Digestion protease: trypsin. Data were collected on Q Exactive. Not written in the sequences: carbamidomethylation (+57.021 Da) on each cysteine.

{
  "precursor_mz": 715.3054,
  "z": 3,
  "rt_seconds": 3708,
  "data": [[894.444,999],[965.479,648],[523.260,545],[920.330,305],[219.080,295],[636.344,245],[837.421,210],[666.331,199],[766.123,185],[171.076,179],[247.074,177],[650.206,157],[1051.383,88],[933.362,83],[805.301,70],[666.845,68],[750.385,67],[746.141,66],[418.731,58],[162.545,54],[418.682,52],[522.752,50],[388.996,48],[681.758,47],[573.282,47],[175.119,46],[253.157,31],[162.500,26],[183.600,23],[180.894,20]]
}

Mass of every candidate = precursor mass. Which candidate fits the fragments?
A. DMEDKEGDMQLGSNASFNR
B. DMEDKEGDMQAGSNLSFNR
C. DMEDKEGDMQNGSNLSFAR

Candidate B, DMEDKEGDMQAGSNLSFNR. Matched b and y fragment ions: 7 for A, 11 for B and 6 for C.

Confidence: 99%
Fragment ions: {"y8": 894.444, "y9": 965.479, "y4": 523.260, "b8": 920.330, "a2": 219.080, "y5": 636.344, "y7": 837.421, "b2": 247.074, "b9": 1051.383, "b7": 805.301, "y6": 750.385, "y1": 175.119}